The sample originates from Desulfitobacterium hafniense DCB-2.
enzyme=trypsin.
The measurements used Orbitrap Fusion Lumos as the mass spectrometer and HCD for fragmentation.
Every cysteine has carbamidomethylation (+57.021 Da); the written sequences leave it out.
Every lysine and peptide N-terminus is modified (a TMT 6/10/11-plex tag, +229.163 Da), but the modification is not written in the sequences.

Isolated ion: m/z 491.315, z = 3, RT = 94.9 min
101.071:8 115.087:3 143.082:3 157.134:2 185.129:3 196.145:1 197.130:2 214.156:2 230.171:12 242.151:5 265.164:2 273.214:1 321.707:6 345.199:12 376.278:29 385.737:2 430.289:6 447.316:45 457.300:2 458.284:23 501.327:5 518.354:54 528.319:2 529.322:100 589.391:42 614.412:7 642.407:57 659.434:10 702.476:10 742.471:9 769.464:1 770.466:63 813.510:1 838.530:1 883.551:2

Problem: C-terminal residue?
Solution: Lysine, symbol K.

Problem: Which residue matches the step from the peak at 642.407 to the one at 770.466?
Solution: The residue mass of glutamine (Q) is 128.059, which matches the gap of 128.059.

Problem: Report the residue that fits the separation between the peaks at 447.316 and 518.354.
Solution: The residue matching the gap of 71.038 is alanine (A), residue mass 71.037.

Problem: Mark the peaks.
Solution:
376.28	y1
447.32	y2
518.35	y3
589.39	y4
702.48	y5
345.20	b1
458.28	b2
529.32	b3
642.41	b4
770.47	b5
883.55	b6
813.51	y6-NH3
430.29	a2
501.33	a3
614.41	a4
742.47	a5
115.09	int. AA-CO
143.08	int. AA
157.13	int. IA-CO
185.13	int. IA
214.16	int. LQ-CO
242.15	int. LQ
101.07	immonium Q
230.17	intact tag

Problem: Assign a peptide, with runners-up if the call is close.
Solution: DIALQIAAAK (99%)